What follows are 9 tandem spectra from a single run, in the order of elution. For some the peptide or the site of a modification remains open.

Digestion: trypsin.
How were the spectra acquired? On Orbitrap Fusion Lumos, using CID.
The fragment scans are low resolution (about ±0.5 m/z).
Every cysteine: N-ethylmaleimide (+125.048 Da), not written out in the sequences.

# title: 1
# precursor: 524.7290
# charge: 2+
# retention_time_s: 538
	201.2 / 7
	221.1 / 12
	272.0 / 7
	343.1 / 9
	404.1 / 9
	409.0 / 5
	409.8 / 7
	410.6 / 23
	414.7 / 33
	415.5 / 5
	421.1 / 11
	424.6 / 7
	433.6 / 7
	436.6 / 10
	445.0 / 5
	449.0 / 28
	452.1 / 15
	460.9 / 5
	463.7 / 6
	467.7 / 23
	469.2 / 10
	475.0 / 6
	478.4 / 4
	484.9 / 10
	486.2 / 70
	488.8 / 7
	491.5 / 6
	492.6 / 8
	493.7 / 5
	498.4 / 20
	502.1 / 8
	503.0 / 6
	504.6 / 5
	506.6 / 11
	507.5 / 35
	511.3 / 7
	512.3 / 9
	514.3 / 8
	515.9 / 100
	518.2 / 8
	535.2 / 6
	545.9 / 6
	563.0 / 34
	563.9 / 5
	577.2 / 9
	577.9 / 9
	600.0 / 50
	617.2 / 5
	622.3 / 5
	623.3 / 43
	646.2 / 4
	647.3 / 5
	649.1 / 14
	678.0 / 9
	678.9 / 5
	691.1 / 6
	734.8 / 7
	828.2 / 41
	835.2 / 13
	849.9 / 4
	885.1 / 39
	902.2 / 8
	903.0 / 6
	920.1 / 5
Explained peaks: {"486.2": "y4", "600.0": "y5 +N", "828.2": "y6 +C", "414.7": "y6²⁺", "885.1": "y7 +G", "221.1": "b2 +YG", "449.0": "b3 +C", "563.0": "b4 +N", "902.2": "b7 +PNQ", "421.1": "a3", "515.9": "precursor-H2O²⁺", "563.9": "b4+i"}
Ranked matches:
#1 YGCNPNQK [high, 99%]
Modifications: only the fixed ones
Explained intensity: 47%
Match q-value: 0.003
Measured neutral mass: 1047.443 Da
Order not fixed by the main ion series: P5-Q7

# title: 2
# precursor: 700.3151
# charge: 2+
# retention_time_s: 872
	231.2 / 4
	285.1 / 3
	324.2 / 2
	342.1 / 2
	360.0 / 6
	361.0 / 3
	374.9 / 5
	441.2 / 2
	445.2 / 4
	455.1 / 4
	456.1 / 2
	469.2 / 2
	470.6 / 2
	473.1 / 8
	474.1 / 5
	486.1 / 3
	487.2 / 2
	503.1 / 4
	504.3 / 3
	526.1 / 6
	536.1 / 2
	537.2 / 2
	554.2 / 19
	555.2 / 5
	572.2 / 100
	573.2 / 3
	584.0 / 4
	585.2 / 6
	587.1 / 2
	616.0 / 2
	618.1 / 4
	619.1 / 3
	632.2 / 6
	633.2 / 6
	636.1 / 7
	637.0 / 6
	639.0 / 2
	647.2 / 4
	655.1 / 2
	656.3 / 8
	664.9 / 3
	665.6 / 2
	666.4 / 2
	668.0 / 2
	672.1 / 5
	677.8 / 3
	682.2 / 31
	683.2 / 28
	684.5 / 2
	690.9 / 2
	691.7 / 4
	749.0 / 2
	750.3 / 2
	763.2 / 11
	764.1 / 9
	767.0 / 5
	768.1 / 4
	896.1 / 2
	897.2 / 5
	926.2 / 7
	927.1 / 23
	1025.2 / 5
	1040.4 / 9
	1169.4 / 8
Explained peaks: {"374.9": "y3 +NNK", "503.1": "y4 +Q", "632.2": "y5 +E", "763.2": "y6 +M", "926.2": "y7 +Y", "360.0": "b3 +TEE", "473.1": "b4 +I", "636.1": "b5 +Y", "896.1": "b7 +ME", "486.1": "y4-NH3", "455.1": "b4-H2O", "618.1": "b5-H2O", "749.0": "b6-H2O"}
Ranked matches:
#1 TEEIYMEQNNK at M+1 [low, 45%]
#2 TEEIYMEQ[+0.9840]NNK [very low, 25%]
#3 TEEIYMEQNN[+0.9840]K [very low, 15%]
#4 TEEIYMEQN[+0.9840]NK [very low, 10%]
Measured neutral mass: 1398.616 Da (M+1 peak)

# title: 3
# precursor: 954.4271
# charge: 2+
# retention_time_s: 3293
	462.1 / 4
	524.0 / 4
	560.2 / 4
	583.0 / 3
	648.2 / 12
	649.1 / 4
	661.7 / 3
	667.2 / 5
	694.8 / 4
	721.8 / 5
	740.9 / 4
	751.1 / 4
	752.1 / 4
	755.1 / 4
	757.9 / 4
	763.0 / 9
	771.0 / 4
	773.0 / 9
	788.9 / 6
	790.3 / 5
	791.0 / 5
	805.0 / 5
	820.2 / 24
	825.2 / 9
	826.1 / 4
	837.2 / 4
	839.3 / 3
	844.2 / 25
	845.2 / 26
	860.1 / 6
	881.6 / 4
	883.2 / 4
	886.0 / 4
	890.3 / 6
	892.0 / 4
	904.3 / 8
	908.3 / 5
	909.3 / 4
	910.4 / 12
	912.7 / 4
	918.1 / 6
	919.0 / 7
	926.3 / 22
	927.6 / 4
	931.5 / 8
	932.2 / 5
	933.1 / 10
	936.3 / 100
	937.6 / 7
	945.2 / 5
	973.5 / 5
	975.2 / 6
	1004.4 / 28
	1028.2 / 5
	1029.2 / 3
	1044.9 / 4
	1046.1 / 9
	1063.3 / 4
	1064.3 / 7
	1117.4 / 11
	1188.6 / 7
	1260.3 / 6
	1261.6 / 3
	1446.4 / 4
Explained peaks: {"462.1": "y4", "648.2": "y5 +W", "844.2": "y7 +PV", "694.8": "y11²⁺", "904.3": "y15²⁺", "936.3": "b8", "1064.3": "b9 +Q", "1260.3": "b11 +PV", "1446.4": "b12 +W", "918.1": "b8-H2O", "1046.1": "b9-H2O", "908.3": "a8"}
Ranked matches:
#1 TSTN[+0.9840]DETWQPVWGEEK [very low, 35%]
#2 TSTNDETWQPVWGEEK at M+1 [very low, 10%]
#3 something unlisted [low, 55%]
Measured neutral mass: 1906.840 Da

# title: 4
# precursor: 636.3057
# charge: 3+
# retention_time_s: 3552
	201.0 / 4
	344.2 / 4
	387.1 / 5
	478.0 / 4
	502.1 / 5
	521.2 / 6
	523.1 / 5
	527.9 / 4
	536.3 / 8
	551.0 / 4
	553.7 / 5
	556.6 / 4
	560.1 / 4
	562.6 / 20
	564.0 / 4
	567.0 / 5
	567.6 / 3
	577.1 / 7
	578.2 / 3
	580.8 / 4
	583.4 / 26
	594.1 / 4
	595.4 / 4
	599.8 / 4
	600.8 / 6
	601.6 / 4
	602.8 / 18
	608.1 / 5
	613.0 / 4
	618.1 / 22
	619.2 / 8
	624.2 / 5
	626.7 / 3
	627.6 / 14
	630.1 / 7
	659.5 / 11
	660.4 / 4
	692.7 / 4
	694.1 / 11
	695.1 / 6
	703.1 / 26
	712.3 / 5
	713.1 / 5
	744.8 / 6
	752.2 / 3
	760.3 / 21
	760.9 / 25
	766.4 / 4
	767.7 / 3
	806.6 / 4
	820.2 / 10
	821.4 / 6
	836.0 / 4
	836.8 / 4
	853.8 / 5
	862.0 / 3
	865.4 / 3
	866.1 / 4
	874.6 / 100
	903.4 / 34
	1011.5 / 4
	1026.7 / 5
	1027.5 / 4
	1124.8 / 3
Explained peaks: {"820.2": "y8", "602.8": "y12²⁺", "659.5": "y13²⁺ +L", "703.1": "y14²⁺ +S", "760.3": "y15²⁺ +D", "874.6": "y16²⁺ +C", "583.4": "y16³⁺", "903.4": "y17²⁺ +G", "387.1": "b3 +TGC", "502.1": "b4 +D", "694.1": "y14-H2O²⁺"}
Ranked matches:
#1 TGCDSLAISIGTSHGAYK at M+1 [fairly high, 90%]
Modifications: only the fixed ones
Explained intensity: 47%
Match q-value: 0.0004
Measured neutral mass: 1905.895 Da (M+1 peak)
Order not fixed by the main ion series: A7-I10, G11-K18

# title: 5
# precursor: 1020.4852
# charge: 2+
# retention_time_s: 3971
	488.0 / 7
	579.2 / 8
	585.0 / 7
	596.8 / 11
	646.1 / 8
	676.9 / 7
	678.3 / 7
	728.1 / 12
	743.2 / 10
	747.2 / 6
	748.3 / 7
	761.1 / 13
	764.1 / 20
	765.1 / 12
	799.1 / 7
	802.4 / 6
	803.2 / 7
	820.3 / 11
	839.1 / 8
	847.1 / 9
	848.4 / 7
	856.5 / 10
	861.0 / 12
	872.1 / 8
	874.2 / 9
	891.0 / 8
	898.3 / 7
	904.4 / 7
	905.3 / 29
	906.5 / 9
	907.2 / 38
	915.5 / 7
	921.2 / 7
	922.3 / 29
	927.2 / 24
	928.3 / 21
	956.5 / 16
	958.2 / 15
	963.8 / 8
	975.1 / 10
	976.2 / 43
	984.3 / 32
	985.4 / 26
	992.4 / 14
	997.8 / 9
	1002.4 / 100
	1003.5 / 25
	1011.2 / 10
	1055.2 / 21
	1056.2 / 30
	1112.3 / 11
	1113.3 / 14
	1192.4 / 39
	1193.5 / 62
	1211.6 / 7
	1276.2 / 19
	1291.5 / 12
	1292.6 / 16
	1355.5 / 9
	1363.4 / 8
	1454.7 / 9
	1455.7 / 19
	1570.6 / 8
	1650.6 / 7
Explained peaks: {"764.1": "y7", "927.2": "y8 +Y", "1192.4": "y10 +HQ", "596.8": "y10²⁺", "1291.5": "y11 +V", "1454.7": "y12 +Y", "907.2": "y15²⁺ +GWD", "963.8": "y16²⁺ +L", "585.0": "b5", "748.3": "b6 +Y", "847.1": "b7 +V", "984.3": "b8 +H", "1112.3": "b9 +Q", "747.2": "y7-NH3", "765.1": "y7+i"}
Ranked matches:
#1 LLGWDYVHQYSSAEQSR at M+1 [fairly high, 95%]
Modifications: none
Explained intensity: 24%
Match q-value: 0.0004
Measured neutral mass: 2038.956 Da (M+1 peak)
Order not fixed by the main ion series: G3-D5, S11-R17

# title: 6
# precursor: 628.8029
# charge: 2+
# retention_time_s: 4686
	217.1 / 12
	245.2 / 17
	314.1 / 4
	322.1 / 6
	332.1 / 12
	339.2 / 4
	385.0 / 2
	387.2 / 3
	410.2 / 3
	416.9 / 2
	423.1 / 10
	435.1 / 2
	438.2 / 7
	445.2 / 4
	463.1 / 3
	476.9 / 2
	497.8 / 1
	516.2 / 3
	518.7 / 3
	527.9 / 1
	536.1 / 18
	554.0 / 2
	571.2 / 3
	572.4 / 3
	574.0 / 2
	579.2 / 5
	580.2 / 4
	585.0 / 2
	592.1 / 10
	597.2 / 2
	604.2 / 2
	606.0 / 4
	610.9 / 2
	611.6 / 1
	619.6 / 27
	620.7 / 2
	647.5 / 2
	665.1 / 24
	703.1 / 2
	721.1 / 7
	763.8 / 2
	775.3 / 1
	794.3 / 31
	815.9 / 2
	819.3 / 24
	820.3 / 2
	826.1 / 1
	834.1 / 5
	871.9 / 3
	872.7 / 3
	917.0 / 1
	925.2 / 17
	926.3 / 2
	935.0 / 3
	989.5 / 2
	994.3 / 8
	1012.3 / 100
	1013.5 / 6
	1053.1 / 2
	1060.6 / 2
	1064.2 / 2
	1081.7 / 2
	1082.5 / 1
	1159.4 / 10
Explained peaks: {"322.1": "y2 +FR", "423.1": "y3 +T", "536.1": "y4 +L", "665.1": "y5 +E", "794.3": "y6 +E", "925.2": "y7 +M", "1012.3": "y8 +S", "1159.4": "y9 +F", "245.2": "b2 +PF", "332.1": "b3 +S", "463.1": "b4 +M", "592.1": "b5 +E", "721.1": "b6 +E", "834.1": "b7 +L", "994.3": "y8-H2O", "314.1": "b3-H2O", "445.2": "b4-H2O", "1064.2": "b9-H2O", "217.1": "a2", "619.6": "precursor-H2O²⁺", "926.3": "y7+i", "1013.5": "y8+i"}
Ranked matches:
#1 PFSMEELTFR [high, 99%]
Modifications: none
Explained intensity: 73%
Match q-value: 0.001
Measured neutral mass: 1255.591 Da
Order not fixed by the main ion series: F9-R10

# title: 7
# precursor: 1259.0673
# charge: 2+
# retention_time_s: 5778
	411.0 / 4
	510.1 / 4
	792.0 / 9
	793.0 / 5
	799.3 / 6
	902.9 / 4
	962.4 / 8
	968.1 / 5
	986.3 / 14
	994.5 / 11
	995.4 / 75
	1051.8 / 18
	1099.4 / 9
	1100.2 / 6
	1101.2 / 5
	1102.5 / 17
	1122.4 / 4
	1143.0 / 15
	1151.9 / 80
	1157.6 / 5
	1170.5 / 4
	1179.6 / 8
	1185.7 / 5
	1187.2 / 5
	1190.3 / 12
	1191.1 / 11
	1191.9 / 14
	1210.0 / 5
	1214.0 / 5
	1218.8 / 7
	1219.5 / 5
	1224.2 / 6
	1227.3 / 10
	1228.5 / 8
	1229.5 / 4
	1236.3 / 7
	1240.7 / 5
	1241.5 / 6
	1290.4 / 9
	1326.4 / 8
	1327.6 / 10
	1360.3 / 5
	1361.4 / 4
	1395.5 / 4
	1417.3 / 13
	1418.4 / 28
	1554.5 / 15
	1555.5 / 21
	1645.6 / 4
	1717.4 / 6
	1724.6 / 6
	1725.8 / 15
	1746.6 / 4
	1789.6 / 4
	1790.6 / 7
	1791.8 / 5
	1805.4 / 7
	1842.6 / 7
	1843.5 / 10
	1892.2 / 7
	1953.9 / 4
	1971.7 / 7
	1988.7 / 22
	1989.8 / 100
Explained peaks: {"1290.4": "y10", "1418.4": "y12 +GA", "1555.5": "y13 +H", "1989.8": "y17", "995.4": "y17²⁺", "1051.8": "y18²⁺ +L", "1102.5": "y19²⁺ +T", "1151.9": "y20²⁺ +V", "799.3": "b8", "962.4": "b9 +Y", "1099.4": "b10 +H", "1227.3": "b12 +GA", "1326.4": "b13 +V", "1554.5": "b14 +C", "1724.6": "b16 +GL", "1971.7": "y17-H2O", "986.3": "y17-H2O²⁺", "1143.0": "y20-H2O²⁺", "510.1": "b5-H2O"}
Ranked matches:
#1 VDVTLPSSYHGAVCGLCGN[+0.9840]MDK [medium, 70%]
#2 VDVTLPSSYHGAVCGLCGNMDK at M+1 [very low, 20%]
Protein: Mucin-2 (Fcgbp, E9Q9C6)
Measured neutral mass: 2516.120 Da

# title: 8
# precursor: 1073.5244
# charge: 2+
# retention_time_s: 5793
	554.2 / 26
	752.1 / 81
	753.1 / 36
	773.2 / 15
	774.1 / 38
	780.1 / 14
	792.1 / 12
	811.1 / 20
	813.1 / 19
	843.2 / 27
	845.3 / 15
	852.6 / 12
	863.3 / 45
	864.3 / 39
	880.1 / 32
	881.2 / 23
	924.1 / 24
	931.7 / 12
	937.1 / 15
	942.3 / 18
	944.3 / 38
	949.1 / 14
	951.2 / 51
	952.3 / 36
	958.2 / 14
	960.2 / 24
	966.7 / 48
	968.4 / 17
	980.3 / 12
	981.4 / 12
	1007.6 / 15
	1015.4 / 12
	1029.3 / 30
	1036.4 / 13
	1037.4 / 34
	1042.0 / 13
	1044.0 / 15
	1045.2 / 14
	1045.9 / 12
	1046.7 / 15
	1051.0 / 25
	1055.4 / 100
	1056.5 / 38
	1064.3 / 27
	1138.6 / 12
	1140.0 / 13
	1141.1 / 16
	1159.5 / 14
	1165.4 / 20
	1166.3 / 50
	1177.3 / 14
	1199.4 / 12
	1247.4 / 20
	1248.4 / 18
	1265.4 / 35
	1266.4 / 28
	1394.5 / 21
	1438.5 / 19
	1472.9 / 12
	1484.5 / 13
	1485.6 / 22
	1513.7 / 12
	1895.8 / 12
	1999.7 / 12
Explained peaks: {"554.2": "y4", "752.1": "y6 +PT", "880.1": "y7 +Q", "951.2": "y8 +A", "1165.4": "y10 +TL", "1037.4": "y18²⁺", "780.1": "b7", "980.3": "b9 +TV", "1265.4": "b12 +TLA", "1247.4": "b12-H2O or y11-NH3", "753.1": "y6+i", "952.3": "y8+i", "1266.4": "b12+i"}
Ranked matches:
#1 AESDTEFTVTLAQPTPYFK at M+1 [high, 99%]
Modifications: none
Explained intensity: 28%
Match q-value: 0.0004
Measured neutral mass: 2145.034 Da (M+1 peak)
Order not fixed by the main ion series: E2-F7, T8-V9, T10-L11, P14-T15, P16-K19

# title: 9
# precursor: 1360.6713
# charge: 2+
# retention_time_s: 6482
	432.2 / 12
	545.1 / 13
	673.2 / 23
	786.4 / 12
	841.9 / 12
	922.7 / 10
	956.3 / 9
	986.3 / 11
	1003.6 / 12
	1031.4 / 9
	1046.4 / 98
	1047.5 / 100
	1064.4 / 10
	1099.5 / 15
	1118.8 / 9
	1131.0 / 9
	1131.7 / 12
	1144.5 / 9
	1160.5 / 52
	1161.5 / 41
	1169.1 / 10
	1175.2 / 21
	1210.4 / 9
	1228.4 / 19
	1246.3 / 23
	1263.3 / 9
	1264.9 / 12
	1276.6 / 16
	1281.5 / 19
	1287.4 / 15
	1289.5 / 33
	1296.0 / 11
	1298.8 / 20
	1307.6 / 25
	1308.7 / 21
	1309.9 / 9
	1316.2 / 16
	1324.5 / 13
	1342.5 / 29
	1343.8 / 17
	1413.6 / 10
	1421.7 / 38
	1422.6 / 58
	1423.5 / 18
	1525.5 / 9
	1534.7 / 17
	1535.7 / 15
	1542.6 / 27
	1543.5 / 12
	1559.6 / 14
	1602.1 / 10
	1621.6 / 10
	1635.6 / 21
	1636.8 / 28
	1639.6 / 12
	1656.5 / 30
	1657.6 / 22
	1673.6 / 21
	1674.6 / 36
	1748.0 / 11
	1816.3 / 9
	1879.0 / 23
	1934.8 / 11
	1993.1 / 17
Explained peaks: {"432.2": "y4", "545.1": "y5 +I", "673.2": "y6 +Q", "786.4": "y7 +L", "1046.4": "y9 +PY", "1422.6": "y12 +NFN[+0.9840]", "1636.8": "y14 +TL", "1879.0": "y16 +NQ", "1993.1": "y17 +N", "1118.8": "y19²⁺ +EN", "956.3": "b9", "1559.6": "b14", "1674.6": "b15 +N[+0.9840]", "1934.8": "b17 +PY", "1144.5": "y10-NH3", "1281.5": "b12-NH3", "1542.6": "b14-NH3", "1656.5": "b15-H2O", "1423.5": "y12+i", "1543.5": "b14-NH3+i"}
Ranked matches:
#1 AGEINENNNQTLNFN[+0.9840]PYLQIDLGK [very low, 35%]
#2 AGEINENNNQTLNFNPYLQIDLGK at M+1 [very low, 25%]
#3 AGEINENNNQTLN[+0.9840]FNPYLQIDLGK [very low, 20%]
#4 something unlisted [very low, 20%]
Measured neutral mass: 2719.328 Da